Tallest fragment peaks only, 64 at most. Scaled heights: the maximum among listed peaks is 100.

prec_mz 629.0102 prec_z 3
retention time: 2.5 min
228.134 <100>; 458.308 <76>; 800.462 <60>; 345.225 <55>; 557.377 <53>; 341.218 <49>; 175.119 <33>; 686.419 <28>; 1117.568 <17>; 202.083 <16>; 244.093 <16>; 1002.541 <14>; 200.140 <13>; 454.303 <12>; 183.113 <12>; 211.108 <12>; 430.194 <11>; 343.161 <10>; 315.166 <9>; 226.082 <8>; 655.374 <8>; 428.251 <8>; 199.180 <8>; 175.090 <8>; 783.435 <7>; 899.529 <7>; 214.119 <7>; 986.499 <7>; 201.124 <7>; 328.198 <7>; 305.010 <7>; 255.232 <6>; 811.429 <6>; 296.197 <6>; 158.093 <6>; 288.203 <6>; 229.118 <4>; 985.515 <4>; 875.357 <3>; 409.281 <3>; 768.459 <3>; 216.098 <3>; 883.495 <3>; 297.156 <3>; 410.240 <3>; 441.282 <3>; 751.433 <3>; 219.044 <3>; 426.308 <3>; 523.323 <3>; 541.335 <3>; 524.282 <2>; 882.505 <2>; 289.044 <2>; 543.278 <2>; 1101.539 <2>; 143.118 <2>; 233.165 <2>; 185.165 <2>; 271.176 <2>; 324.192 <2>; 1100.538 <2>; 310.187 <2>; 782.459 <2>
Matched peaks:
175.119 → y1 +R
288.203 → y2 +I
345.225 → y3 +G
458.308 → y4 +I
557.377 → y5 +V
686.419 → y6 +E
800.462 → y7 +N
899.529 → y8 +V
1002.541 → y9 +C
1117.568 → y10 +D
228.134 → b2 +LN
341.218 → b3 +I
454.303 → b4 +I
541.335 → b5 +S
655.374 → b6 +N
768.459 → b7 +L
883.495 → b8 +D
986.499 → b9 +C
158.093 → y1-17
271.176 → y2-17
328.198 → y3-17
441.282 → y4-17
782.459 → y7-18
783.435 → y7-17
882.505 → y8-17
985.515 → y9-17
1100.538 → y10-17
211.108 → b2-17
324.192 → b3-17
523.323 → b5-18
751.433 → b7-17
200.140 → a2
426.308 → a4
183.113 → internal-IS-18
201.124 → internal-IS
202.083 → internal-SN
214.119 → internal-VN
216.098 → internal-NE-28
219.044 → internal-DC
226.082 → internal-NE-18
229.118 → internal-LD
244.093 → internal-NE
297.156 → internal-ISN-18
315.166 → internal-ISN
343.161 → internal-NLD
428.251 → internal-NIIS
430.194 → internal-SNLD
1101.539 → y10-17 isotope
Interpretation: LNIISNLDCVNEVIGIR (very high)
Modified residues: none
Formula: C81H141N23O26S
Precursor mass error: -2.7 ppm
Share of listed intensity explained: 92%
Order taken from the database: L1-N2

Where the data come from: Species of origin: Mus musculus. Sample conditions: material: recombinant PPP2R1A protein; treatment: 893-diazirine UV crosslinking; dose: 10 µM probe. The proteins underwent trypsin digestion. Peptides were fragmented with HCD and the spectra were recorded on Q Exactive HF.